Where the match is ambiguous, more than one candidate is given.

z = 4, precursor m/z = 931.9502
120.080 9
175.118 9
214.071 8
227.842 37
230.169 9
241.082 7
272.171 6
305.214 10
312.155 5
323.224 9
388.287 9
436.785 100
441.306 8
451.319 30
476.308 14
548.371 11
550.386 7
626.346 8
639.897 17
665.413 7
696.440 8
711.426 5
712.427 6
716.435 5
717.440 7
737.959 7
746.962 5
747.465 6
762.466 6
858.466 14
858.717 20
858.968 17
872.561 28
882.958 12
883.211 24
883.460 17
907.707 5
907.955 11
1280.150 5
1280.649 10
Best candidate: [TMTpro]-K[TMTpro]VDVIDLTIES[Phospho]S[Phospho]S[Phospho]DEEEDPPAK[TMTpro]R 40%; else [TMTpro]-K[TMTpro]VDVIDLT[Phospho]IES[Phospho]SS[Phospho]DEEEDPPAK[TMTpro]R 15%; else [TMTpro]-K[TMTpro]VDVIDLT[Phospho]IES[Phospho]S[Phospho]SDEEEDPPAK[TMTpro]R 15%; else [TMTpro]-K[TMTpro]VDVIDLT[Phospho]IESS[Phospho]S[Phospho]DEEEDPPAK[TMTpro]R 15%
The peaks do not settle the modification site.
Species: Homo sapiens; Precursor neutral mass: 3723.772 Da
Peak annotations (best match):
436.785: y(5)^2
872.561: y(5)
639.897: b(6)^2
476.308: b(3)^2
305.214: whole tag
175.118: y(1)
696.440: b(7)^2
737.959: b(8)-18^2
747.465: b(8)^2 isotope
746.962: b(8)^2

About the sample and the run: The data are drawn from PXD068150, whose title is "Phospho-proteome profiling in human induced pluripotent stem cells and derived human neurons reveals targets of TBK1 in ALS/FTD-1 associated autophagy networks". Sample source (organism): Homo sapiens. Cell pellets lysed in guanidine HCl, reduced, alkylated, LysC/trypsin digested, TMTpro 18-plex labelled and pooled; TiO2 phosphopeptide enrichment with flow-through kept; high-pH reversed-phase fractionation; Orbitrap LC-MS/MS with HCD MS2. Experimental condition: method: TMTpro 18-plex, Orbitrap HCD MS2. Peptides were generated by digestion with trypsin. Dissociation method: HCD.